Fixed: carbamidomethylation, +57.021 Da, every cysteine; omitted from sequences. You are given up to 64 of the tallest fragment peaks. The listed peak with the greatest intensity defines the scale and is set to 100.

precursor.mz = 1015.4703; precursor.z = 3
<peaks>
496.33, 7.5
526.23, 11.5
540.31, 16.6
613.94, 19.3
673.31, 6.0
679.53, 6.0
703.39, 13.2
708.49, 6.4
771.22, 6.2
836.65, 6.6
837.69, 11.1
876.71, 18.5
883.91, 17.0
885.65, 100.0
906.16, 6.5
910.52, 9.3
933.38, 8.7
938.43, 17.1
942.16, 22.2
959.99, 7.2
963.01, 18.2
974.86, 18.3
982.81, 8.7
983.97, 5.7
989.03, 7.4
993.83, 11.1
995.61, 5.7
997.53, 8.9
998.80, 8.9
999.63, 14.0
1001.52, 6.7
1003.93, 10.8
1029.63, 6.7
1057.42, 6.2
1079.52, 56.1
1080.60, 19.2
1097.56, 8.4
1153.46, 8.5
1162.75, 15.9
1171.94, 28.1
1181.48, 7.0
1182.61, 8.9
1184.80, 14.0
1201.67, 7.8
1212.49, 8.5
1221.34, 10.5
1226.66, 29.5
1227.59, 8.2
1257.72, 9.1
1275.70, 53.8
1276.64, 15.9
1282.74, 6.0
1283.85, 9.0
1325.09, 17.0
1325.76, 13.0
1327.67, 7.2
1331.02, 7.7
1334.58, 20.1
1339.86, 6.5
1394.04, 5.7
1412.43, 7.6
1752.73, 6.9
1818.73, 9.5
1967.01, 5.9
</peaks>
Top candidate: TLYPEVSEQDLPNCATFPNQMIEYGK - fairly high, 90%
Modified residues: only the fixed ones
Monoisotopic mass: 3043.3943 Da
Matched intensity: 57%
Bonds covered: 12 of 25
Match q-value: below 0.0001
Order not shown by the fragments: T1-Y3, P4-E5, S7-Q9, P12-A15, P18-Q20, M21-I22, Y24-K26
Fragment assignments: y15 2+ = 885.65 | y9 = 1079.52 | b11 = 1275.70 | y10 = 1226.66 | y20 2+ = 1171.94 | y16 2+ = 942.16 | y23 2+ = 1334.58 | y10 2+ = 613.94 | y9 M+1 = 1080.60 | y9 2+ = 540.31 | b11 M+1 = 1276.64 | y20-H2O 2+ or b10 = 1162.75 | y17 2+ = 999.63 | b6 = 703.39 | y21 2+ = 1221.34 | b16 = 1818.73 | b11-H2O = 1257.72 | b20 2+ = 1153.46 | y10 M+1 = 1227.59 | b24-H2O 2+ = 1412.43 | y4 = 496.33 | y11 = 1327.67 | b9-H2O = 1029.63 | b23 2+ = 1339.86

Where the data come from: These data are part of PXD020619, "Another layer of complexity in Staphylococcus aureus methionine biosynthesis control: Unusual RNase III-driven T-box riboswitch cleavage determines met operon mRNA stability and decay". organism=Staphylococcus aureus subsp. aureus str. Newman. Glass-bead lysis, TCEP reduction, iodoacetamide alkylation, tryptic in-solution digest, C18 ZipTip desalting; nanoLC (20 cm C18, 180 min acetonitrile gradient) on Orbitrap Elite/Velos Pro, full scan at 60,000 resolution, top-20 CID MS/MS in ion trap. Recorded for this sample: strain: Newman; material: cells; medium: chemically defined medium without methionine; treatment: methionine addition after methionine deprivation; dose: 10 mM methionine; time: 240 min after methionine addition; method: Orbitrap Elite, label-free. Proteolytic enzyme: trypsin. Fragmentation type: CID. Fragments were measured at unit resolution, so match them within 0.5 m/z.